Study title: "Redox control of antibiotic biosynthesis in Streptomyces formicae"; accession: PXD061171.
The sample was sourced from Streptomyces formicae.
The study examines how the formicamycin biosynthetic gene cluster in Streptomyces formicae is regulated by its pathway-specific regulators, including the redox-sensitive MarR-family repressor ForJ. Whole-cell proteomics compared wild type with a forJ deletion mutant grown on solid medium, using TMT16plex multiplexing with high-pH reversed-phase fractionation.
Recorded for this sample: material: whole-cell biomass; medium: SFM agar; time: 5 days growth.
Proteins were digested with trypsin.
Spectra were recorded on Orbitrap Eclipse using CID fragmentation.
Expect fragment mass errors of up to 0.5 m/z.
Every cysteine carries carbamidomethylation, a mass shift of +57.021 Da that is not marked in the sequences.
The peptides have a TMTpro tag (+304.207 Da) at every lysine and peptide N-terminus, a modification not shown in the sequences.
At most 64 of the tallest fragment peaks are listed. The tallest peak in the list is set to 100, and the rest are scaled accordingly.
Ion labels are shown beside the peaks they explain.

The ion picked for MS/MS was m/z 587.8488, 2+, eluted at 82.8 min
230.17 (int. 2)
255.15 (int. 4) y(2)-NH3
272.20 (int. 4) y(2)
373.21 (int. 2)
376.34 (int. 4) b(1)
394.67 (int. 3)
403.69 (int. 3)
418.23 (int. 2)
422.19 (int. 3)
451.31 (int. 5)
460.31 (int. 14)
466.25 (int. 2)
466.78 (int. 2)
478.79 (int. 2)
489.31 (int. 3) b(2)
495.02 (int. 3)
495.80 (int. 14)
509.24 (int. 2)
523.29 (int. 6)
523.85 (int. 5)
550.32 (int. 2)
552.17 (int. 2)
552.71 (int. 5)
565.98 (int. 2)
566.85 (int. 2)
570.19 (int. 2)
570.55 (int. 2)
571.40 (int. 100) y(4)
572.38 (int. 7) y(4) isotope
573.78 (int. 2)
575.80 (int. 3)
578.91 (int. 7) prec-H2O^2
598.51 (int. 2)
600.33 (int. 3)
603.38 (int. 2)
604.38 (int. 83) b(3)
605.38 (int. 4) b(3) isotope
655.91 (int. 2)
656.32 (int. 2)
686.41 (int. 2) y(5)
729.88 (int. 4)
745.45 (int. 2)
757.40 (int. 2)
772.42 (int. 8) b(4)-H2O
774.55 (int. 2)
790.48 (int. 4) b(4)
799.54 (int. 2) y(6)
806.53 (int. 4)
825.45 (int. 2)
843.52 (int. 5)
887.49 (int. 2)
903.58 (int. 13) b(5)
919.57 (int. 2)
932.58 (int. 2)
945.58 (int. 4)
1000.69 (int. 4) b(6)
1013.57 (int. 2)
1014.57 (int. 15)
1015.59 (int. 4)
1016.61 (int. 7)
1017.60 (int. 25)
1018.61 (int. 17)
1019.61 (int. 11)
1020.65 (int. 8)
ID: ALDWIPR
Estimated probability: 99%
Other contenders: nothing close
Chemical formula: C49[13C]7H88N12[15N]2O13
Mass error: -0.0 ppm
Backbone bonds with an ion: 6 of 6
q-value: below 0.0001
Observed mass: 1173.683 Da